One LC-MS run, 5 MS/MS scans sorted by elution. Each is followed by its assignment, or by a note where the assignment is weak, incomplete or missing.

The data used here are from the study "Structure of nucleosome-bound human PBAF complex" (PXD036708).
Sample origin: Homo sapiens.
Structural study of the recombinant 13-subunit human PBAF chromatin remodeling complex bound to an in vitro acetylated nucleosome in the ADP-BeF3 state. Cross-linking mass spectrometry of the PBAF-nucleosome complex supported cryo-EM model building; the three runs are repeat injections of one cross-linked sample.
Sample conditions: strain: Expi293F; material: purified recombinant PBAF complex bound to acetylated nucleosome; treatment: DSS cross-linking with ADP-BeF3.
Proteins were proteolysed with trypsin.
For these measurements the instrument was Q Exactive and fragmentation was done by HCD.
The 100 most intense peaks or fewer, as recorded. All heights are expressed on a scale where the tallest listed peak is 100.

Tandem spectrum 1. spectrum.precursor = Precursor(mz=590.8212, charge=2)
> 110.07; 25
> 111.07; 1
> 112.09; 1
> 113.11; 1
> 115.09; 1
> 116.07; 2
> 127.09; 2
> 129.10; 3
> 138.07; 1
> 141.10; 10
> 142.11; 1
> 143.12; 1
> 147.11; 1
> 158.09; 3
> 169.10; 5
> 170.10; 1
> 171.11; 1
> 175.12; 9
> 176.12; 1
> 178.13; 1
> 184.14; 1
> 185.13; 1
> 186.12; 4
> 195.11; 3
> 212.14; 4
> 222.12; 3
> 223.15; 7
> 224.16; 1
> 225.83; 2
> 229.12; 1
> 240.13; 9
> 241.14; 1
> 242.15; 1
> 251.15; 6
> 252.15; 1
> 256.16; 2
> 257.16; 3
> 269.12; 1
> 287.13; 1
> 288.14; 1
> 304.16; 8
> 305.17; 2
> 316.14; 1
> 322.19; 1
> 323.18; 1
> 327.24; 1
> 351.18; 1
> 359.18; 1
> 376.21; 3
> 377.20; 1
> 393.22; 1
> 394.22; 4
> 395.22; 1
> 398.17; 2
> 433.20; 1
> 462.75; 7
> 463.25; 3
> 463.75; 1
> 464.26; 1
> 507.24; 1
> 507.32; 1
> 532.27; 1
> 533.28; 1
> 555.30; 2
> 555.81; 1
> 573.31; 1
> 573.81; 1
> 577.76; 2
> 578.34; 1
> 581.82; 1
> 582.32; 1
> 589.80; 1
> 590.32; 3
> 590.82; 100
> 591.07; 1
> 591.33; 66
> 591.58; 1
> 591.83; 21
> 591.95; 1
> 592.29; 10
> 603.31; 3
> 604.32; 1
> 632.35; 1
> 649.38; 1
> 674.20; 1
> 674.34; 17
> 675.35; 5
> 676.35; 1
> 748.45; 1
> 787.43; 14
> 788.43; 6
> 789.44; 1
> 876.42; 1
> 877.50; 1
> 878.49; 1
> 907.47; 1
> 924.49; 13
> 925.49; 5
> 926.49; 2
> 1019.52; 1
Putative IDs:
* AK[Carbamidomethyl]HLAAVEER - fair, 65%
* [Carbamidomethyl]-AKHLAAVEER - speculative, 5%
Ion assignments (best match):
175.12: y1
304.16: y2
433.20: y3
532.27: y4
603.31: y5
674.34: y6
787.43: y7
924.49: y8
462.75: y8²⁺
555.30: y9²⁺
257.16: b2
394.22: b3
578.34: b5
649.38: b6
748.45: b7
877.50: b8
158.09: y1-NH3
287.13: y2-NH3
907.47: y8-NH3
240.13: b2-NH3
376.21: b3-H2O
632.35: b6-NH3
581.82: precursor-H2O²⁺
590.82: precursor²⁺
143.12: int AV-CO
171.11: int AV
185.13: int LA
223.15: int HL-CO
229.12: int VE
242.15: int AAV
251.15: int HL
256.16: int LAA
322.19: int HLA
323.18: int K[Carbamidomethyl]H
393.22: int HLAA
110.07: H immonium
112.09: R-NH3 immonium
111.07: H immonium iso1
176.12: y1 iso1
224.16: int HL-CO iso1
241.14: b2-NH3 iso1
252.15: int HL iso1
305.17: y2 iso1
395.22: b3 iso1
463.25: y8²⁺ iso1
463.75: y8²⁺ iso2
555.81: y9²⁺ iso1
582.32: precursor-H2O²⁺ iso1
591.33: precursor²⁺ iso1
591.83: precursor²⁺ iso2
675.35: y6 iso1
676.35: y6 iso2
788.43: y7 iso1
789.44: y7 iso2
925.49: y8 iso1
926.49: y8 iso2

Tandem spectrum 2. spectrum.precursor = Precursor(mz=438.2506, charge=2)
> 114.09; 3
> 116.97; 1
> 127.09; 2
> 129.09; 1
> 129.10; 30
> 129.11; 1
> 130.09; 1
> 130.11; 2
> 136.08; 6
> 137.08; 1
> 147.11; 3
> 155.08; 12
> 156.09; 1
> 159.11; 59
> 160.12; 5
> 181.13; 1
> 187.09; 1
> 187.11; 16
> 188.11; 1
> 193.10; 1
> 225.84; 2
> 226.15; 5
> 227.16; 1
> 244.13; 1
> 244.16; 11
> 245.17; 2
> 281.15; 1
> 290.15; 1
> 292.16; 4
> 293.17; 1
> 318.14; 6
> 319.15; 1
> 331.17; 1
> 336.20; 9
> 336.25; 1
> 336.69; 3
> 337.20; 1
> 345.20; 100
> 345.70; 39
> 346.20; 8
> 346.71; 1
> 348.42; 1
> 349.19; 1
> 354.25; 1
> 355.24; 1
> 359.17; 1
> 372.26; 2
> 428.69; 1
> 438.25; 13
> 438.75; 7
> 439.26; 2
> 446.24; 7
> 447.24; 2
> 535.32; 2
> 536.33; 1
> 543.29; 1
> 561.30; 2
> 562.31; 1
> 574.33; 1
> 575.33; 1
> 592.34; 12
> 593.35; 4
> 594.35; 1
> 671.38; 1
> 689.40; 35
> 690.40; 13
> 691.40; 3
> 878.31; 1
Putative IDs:
* SVPGYKPK - firm, 99%
Modified residues: none; Intensity explained: 93%; Source protein: PHD finger protein 10 (PHF10, Q8WUB8); Location: 366-373; Order not fixed by the main ion series: S1-V2
Ion assignments:
147.11: y1
244.16: y2
372.26: y3
535.32: y4
592.34: y5
689.40: y6
345.20: y6²⁺
187.11: b2
129.10: y1-H2O
130.09: y1-NH3
226.15: y2-H2O
354.25: y3-H2O
159.11: a2
438.25: precursor²⁺
127.09: int PG-CO
155.08: int PG
292.16: int YK
318.14: int PGY
349.19: int GYK
446.24: int PGYK
543.29: int PGYKP
136.08: Y immonium
130.11: y1-H2O iso1
137.08: Y immonium iso1
156.09: int PG iso1
160.12: a2 iso1
188.11: b2 iso1
227.16: y2-H2O iso1
245.17: y2 iso1
293.17: int YK iso1
319.15: int PGY iso1
345.70: y6²⁺ iso1
346.20: y6²⁺ iso2
346.71: y6²⁺ iso3
438.75: precursor²⁺ iso1
439.26: precursor²⁺ iso2
447.24: int PGYK iso1
536.33: y4 iso1
593.35: y5 iso1
594.35: y5 iso2
690.40: y6 iso1
691.40: y6 iso2

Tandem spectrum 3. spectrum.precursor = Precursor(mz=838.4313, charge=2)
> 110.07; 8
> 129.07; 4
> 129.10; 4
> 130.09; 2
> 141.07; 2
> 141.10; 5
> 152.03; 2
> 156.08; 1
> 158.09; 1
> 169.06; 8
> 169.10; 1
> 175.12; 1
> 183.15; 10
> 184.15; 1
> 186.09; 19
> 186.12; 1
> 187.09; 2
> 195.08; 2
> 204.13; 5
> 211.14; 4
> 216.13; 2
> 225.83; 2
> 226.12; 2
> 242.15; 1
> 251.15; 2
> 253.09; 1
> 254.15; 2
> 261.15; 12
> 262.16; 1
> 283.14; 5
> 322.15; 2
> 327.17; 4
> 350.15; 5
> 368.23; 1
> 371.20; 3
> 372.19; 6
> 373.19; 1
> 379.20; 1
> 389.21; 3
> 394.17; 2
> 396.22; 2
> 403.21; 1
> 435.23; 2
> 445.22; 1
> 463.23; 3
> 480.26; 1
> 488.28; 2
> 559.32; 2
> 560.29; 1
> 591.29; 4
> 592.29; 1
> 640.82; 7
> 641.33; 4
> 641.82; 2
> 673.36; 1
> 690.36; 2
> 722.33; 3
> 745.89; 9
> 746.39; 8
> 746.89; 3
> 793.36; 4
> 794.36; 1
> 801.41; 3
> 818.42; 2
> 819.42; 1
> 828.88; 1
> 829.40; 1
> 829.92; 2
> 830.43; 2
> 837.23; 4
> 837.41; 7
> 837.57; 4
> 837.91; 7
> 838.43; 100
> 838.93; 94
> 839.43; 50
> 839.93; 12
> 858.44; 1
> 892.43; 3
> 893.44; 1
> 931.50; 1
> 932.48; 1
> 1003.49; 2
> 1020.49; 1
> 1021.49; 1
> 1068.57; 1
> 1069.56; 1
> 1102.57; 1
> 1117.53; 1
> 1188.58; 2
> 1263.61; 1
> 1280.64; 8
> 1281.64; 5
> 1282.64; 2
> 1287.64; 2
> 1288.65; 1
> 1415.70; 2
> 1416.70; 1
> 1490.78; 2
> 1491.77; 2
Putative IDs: unknown

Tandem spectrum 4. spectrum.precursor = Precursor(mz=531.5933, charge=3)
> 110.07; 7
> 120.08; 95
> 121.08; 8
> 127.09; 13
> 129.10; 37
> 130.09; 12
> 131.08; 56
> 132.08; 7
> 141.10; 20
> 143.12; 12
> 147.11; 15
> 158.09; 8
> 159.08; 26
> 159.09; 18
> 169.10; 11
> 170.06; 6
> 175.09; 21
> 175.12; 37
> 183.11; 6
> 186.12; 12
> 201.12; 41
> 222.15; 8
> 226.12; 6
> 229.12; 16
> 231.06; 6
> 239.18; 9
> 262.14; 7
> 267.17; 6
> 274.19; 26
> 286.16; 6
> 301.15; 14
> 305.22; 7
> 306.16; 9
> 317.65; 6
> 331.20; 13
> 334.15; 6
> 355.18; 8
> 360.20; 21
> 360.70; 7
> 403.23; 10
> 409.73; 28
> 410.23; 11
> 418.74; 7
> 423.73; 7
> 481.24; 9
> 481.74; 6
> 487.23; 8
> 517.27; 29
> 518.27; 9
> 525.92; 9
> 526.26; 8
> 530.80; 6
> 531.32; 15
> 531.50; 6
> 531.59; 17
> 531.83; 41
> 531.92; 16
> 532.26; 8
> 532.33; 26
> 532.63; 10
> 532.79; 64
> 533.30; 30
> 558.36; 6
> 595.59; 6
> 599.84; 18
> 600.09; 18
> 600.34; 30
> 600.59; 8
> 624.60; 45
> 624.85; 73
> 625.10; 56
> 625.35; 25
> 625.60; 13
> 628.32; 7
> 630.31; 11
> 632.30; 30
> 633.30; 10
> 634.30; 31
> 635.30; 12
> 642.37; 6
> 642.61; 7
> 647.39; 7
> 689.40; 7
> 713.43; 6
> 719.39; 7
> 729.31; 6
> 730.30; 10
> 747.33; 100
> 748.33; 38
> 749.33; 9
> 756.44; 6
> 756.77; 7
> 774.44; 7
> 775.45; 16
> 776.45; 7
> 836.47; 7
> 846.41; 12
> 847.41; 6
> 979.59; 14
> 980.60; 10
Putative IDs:
* FWK[Carbamidomethyl]DIVDDNEVR - fair, 65%
* FWKD[Carbamidomethyl]IVDDNEVR - speculative, 10%
Ion assignments (best match):
175.12: y1
274.19: y2
403.23: y3
517.27: y4
632.30: y5
747.33: y6
630.31: y10²⁺
634.30: b4
317.65: b4²⁺
423.73: b6²⁺
481.24: b7²⁺
158.09: y1-NH3
729.31: y6-H2O
730.30: y6-NH3
306.16: a2
525.92: precursor-NH3³⁺
531.59: precursor³⁺
487.23: int WK[Carbamidomethyl]D
120.08: F immonium
159.09: W immonium
121.08: F immonium iso1
481.74: b7²⁺ iso1
518.27: y4 iso1
526.26: precursor-NH3³⁺ iso1
531.92: precursor³⁺ iso1
532.26: precursor³⁺ iso2
633.30: y5 iso1
635.30: b4 iso1
748.33: y6 iso1

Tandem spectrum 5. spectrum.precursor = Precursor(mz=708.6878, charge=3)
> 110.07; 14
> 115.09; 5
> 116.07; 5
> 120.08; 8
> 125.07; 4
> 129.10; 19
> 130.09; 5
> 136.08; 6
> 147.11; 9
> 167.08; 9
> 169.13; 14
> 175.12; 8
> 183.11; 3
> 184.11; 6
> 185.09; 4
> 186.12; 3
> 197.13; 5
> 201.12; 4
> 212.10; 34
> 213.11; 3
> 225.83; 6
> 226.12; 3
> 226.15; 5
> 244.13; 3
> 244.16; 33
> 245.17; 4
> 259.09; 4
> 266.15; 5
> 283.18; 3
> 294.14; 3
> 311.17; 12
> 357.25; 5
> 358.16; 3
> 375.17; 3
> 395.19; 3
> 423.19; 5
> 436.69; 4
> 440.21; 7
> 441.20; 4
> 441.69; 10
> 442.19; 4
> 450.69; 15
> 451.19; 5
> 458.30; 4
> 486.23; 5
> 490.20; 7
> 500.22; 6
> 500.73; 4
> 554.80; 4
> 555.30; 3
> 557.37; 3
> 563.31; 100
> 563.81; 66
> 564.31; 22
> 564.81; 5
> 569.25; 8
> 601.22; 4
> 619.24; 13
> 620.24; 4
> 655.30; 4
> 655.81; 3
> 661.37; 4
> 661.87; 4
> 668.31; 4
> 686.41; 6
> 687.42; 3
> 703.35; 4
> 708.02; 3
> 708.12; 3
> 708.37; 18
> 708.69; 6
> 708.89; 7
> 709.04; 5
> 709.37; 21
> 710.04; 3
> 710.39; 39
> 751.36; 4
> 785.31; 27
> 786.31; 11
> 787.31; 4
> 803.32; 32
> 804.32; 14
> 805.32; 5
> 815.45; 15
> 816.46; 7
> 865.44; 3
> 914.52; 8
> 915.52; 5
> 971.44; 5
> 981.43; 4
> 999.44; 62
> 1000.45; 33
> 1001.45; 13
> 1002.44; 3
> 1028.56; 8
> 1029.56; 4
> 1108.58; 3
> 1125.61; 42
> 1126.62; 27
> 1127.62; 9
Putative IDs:
* KDMDEPSPVPNVEEVTLPK - firm, 99%
Modified residues: none; Intensity explained: 79%; Source protein: SWI/SNF complex subunit SMARCC2 (SMARCC2, Q8TAQ2); Location: 341-359; Termini: one end was not made by the enzyme; Order not fixed by the main ion series: K1-D2, P6-S7
Ion assignments:
147.11: y1
244.16: y2
357.25: y3
458.30: y4
557.37: y5
686.41: y6
815.45: y7
914.52: y8
1028.56: y9
1125.61: y10
563.31: y10²⁺
661.37: y12²⁺
244.13: b2
375.17: b3
490.20: b4
619.24: b5
803.32: b7
450.69: b8²⁺
999.44: b9
500.22: b9²⁺
655.30: b12²⁺
129.10: y1-H2O
130.09: y1-NH3
226.15: y2-H2O
1108.58: y10-NH3
554.80: y10-NH3²⁺
226.12: b2-H2O
601.22: b5-H2O
785.31: b7-H2O
441.69: b8-H2O²⁺
981.43: b9-H2O
167.08: int PS-H2O
169.13: int PV-CO
183.11: int VT-H2O
184.11: int PN-CO
185.09: int PS
197.13: int PV
201.12: int VT
212.10: int PN
259.09: int EE
311.17: int VPN
358.16: int VEE
569.25: int PNVEE
213.11: int PN iso1
245.17: y2 iso1
442.19: b8-H2O²⁺ iso1
451.19: b8²⁺ iso1
500.73: b9²⁺ iso1
555.30: y10-NH3²⁺ iso1
563.81: y10²⁺ iso1
564.31: y10²⁺ iso2
564.81: y10²⁺ iso3
620.24: b5 iso1
655.81: b12²⁺ iso1
661.87: y12²⁺ iso1
687.42: y6 iso1
786.31: b7-H2O iso1
787.31: b7-H2O iso2
804.32: b7 iso1
805.32: b7 iso2
816.46: y7 iso1
915.52: y8 iso1
1000.45: b9 iso1
1001.45: b9 iso2
1002.44: b9 iso3
1029.56: y9 iso1
1126.62: y10 iso1
1127.62: y10 iso2